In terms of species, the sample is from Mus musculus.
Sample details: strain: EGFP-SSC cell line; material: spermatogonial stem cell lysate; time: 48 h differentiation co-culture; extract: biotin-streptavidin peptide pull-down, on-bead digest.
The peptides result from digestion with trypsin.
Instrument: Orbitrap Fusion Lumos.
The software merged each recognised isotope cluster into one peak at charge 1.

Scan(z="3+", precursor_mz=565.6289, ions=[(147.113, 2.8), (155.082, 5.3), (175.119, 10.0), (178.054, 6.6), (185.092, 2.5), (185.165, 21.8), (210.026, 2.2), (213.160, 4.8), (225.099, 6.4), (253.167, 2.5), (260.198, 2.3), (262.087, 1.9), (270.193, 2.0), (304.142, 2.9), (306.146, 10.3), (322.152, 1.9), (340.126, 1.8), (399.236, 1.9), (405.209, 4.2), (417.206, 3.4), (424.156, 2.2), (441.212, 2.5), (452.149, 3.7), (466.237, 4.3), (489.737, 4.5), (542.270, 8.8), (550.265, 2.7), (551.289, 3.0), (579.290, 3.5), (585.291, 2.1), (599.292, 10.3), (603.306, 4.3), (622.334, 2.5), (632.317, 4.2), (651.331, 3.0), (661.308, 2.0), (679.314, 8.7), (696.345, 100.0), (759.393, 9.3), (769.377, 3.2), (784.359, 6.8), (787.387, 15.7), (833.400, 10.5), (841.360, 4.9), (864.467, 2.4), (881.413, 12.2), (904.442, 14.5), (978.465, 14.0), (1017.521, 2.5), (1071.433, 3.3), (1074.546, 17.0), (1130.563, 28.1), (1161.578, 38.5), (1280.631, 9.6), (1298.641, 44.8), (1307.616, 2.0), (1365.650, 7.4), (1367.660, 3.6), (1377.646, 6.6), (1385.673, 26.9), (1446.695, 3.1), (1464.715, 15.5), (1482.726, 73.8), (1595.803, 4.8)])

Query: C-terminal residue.
R = arginine.

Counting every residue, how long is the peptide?
Its length is 16 residues.

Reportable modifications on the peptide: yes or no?
No, none.

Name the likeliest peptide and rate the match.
{"VLPSHSGIAHPGHTER": "99%"}

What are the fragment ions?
{"PG internal": 155.082, "y1": 175.119, "PS internal": 185.092, "a2": 185.165, "b2": 213.160, "SH internal": 225.099, "PSH-H2O internal": 304.142, "PSH internal": 322.152, "y3": 405.209, "y7(2+)": 417.206, "y4": 542.270, "PSHSGI internal": 579.290, "y5": 599.292, "y6-NH3": 679.314, "y6": 696.345, "y7": 833.400, "y8": 904.442, "y9": 1017.521, "y10": 1074.546, "y11": 1161.578, "y12-H2O": 1280.631, "y12": 1298.641, "y13-H2O": 1367.660, "y13": 1385.673, "y14-H2O": 1464.715, "y14": 1482.726, "y15": 1595.803}

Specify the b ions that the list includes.
b2.

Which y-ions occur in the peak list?
y1, y3, y4, y5, y6, y7, y8, y9, y10, y11, y12, y13, y14 and y15.